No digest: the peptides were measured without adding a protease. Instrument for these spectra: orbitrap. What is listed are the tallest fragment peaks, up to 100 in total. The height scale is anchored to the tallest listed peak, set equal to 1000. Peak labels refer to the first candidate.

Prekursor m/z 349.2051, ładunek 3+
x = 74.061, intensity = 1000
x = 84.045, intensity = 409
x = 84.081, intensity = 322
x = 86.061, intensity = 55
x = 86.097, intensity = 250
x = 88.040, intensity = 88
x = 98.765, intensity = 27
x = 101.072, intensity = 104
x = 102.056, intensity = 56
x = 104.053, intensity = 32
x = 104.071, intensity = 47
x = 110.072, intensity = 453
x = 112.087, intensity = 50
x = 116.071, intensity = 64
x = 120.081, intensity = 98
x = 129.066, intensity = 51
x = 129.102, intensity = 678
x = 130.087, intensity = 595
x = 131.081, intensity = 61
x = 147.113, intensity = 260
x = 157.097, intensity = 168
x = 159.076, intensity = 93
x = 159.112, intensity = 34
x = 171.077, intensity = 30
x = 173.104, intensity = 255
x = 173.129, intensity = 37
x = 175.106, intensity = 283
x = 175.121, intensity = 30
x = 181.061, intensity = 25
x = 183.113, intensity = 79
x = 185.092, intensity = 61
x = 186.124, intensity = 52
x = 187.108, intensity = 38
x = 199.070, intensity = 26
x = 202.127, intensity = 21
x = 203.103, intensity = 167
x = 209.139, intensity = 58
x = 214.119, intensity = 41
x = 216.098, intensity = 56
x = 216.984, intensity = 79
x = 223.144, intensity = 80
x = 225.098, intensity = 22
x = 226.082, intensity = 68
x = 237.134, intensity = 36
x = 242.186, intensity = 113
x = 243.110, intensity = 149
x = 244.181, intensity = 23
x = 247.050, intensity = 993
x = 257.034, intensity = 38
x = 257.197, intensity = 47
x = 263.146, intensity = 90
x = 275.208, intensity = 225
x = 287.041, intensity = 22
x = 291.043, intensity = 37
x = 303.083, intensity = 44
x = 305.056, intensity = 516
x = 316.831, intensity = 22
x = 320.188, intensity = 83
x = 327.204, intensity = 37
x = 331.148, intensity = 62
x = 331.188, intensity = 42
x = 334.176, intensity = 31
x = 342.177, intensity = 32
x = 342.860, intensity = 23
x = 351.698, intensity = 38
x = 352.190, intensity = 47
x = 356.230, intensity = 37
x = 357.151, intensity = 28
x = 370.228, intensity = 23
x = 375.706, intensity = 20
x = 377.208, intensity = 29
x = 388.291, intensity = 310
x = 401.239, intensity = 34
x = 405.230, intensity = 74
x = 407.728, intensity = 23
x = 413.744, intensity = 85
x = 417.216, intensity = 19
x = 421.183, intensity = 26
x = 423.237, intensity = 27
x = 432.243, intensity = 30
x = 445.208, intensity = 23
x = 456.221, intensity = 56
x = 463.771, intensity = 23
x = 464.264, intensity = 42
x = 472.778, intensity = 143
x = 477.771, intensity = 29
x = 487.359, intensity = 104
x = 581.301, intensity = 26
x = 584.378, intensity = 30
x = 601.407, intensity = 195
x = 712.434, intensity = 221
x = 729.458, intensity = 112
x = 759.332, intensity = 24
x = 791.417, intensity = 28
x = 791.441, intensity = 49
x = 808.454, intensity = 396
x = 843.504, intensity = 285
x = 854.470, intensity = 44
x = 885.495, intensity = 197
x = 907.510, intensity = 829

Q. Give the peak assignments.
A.
mz,ion
74.061,y1 2+
84.045,immonium Q-NH3
84.081,immonium K-NH3
86.097,immonium L/I
101.072,immonium Q
129.102,y1-H2O
130.087,y1-NH3
147.113,y1
175.106,a2
185.092,b2-H2O
203.103,b2
244.181,y4 2+
257.197,y2-H2O
275.208,y2
327.204,int NVI
342.177,int QNV
357.151,int NQN
388.291,y3
413.744,y7-NH3 2+
445.208,b4
456.221,int NQNV
463.771,y8-H2O 2+
464.264,y8-NH3 2+
472.778,y8 2+
487.359,y4
584.378,y5-NH3
601.407,y5
712.434,y6-NH3
729.458,y6
843.504,y7

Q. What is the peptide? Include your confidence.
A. TTNQNVIKK, 99%

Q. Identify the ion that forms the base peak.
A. You are looking at y1 2+ at m/z 74.061, which corresponds to the last residue (K), charge 2+.

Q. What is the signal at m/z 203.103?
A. Ion b2 is the peak at m/z 203.103: the first 2 residues (TT), charge 1+.

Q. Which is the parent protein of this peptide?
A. Kinesin-like protein KIF18A (KIF18A, Q8NI77), residues 59 to 67.